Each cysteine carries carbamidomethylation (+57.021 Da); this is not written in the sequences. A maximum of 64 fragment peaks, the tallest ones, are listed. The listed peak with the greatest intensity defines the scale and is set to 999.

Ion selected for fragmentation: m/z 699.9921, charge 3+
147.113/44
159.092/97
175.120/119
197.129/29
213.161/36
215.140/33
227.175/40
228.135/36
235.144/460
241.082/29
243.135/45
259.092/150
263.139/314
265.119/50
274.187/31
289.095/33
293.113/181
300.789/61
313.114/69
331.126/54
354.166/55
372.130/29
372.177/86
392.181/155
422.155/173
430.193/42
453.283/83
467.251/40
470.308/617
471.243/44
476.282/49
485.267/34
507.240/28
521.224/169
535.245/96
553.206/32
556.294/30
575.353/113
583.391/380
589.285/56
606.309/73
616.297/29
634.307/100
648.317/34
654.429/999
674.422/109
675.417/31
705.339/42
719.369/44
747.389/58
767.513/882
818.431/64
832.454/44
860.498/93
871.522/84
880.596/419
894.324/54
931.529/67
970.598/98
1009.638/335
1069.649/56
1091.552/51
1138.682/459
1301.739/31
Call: CQTYPDEICAWVVVTTR
Confidence: 0.90
Runners-up: none in contention
Mods: only the fixed ones | Molecular formula: C91H140N24O29S2 | Calculated monoisotopic mass: 2096.9659 Da | Precursor mass error: -5.5 ppm | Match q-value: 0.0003 | Order taken from the database: C1-Q2, T3-Y4, P5-E7, V14-T16
Explained peaks: [(159.092, "Imm-W"), (175.120, "y1"), (289.095, "b2"), (372.130, "b3-18"), (476.282, "y4"), (553.206, "b4"), (575.353, "y5"), (674.422, "y6"), (860.498, "y7"), (894.324, "b7"), (931.529, "y8"), (1091.552, "y9")]
Probably co-isolated: VYEELLAIPVVR, charge 2, m/z 700.91; its peaks: b2 263.139, y2 274.187, b3 392.181, y4 470.308, b4 521.224, y5 583.391, b5 634.307, y6 654.429, b6 747.389, y7 767.513, b7 818.431, y8 880.596, y9 1009.638, y10 1138.682, y11 1301.739

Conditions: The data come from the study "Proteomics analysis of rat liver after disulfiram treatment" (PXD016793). The specimen is from Rattus norvegicus. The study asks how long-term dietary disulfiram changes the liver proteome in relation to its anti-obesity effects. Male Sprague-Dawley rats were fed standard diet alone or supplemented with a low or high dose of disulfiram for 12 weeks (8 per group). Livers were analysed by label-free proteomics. Sample details: strain: Sprague-Dawley; material: liver; treatment: none (standard diet alone); dose: 0 mg/kg body weight; medium: standard diet; time: 12 weeks. Proteins were subjected to digestion with trypsin. The fragmentation method was HCD, and the measurements were made on Q Exactive.